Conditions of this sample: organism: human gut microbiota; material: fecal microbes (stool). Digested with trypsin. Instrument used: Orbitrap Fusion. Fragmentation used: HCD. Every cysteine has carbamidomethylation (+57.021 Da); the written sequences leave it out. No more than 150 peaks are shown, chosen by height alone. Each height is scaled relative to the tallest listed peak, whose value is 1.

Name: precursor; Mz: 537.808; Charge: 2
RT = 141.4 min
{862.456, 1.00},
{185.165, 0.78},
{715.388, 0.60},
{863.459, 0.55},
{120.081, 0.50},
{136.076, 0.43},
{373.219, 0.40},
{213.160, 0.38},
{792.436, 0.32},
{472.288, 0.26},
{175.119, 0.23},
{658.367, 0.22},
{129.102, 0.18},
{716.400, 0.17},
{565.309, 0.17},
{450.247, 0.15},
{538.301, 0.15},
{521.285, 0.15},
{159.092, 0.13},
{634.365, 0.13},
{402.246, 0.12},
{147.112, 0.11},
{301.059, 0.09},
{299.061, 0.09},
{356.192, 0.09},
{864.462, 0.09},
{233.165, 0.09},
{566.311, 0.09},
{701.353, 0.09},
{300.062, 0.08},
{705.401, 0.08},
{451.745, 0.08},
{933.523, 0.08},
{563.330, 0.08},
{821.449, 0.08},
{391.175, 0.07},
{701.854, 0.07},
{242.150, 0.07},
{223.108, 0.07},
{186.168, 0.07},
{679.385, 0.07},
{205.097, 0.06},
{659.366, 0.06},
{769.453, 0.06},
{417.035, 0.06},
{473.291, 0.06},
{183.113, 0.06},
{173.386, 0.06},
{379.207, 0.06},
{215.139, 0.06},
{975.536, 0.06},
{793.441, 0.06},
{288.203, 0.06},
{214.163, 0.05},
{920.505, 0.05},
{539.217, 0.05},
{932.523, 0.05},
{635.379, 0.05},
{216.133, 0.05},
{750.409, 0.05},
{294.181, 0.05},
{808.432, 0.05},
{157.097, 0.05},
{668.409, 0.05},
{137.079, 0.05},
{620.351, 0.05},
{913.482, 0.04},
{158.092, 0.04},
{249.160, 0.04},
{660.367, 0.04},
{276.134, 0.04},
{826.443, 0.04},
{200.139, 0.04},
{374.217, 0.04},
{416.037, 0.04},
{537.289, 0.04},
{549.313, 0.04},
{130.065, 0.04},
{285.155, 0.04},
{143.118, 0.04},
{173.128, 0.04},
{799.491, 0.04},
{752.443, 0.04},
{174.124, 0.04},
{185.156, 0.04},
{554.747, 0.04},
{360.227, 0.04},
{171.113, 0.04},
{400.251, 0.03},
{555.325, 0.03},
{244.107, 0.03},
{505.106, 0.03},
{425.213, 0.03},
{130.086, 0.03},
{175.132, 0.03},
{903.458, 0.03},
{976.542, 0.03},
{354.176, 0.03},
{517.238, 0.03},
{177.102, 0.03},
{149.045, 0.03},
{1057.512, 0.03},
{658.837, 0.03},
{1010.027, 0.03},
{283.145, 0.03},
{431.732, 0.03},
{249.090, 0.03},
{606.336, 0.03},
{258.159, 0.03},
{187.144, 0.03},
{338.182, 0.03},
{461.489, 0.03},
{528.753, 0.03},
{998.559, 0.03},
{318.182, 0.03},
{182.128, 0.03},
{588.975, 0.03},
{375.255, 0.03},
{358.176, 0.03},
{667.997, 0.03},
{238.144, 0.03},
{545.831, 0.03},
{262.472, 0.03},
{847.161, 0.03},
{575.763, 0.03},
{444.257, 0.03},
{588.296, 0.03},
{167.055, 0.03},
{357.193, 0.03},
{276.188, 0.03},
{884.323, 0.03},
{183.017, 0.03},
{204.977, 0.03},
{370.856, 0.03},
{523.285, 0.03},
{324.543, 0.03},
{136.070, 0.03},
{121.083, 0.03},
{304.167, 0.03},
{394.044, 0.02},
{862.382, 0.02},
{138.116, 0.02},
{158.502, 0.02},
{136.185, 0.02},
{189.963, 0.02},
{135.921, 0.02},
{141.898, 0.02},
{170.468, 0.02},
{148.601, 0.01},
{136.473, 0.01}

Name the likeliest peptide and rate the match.
VLFGWVPTR
Est. probability: 0.99

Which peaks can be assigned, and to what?
y1+ +R: 175.119
y3+ +PT: 373.219
y4+ +V: 472.288
y5+ +W: 658.367
y6+ +G: 715.388
y7+ +F: 862.456
y7++: 431.732
y8+ +L: 975.536
b2+ +VL: 213.160
b3+ +F: 360.227
y1-NH3+: 158.092
y2-H2O+: 258.159
y3-NH3+: 356.192
a2+: 185.165
internal FG-CO: 177.102
internal FG: 205.097
internal GW: 244.107
internal LFG: 318.182
internal FGW: 391.175
immonium F: 120.081
immonium W: 159.092
immonium F isotope: 121.083
a2+ isotope: 186.168
b2+ isotope: 214.163
y3-NH3+ isotope: 357.193
y4+ isotope: 473.291
y5+ isotope: 659.366
y5+ 2nd isotope: 660.367
y7+ isotope: 863.459
y7+ 2nd isotope: 864.462
y8+ isotope: 976.542

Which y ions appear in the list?
y1, y3, y4, y5, y6, y7 and y8.

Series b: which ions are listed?
b2 and b3.

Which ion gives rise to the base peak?
m/z 862.456 = y7+; the last 7 residues (FGWVPTR), charge 1+.

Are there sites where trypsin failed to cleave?
Zero.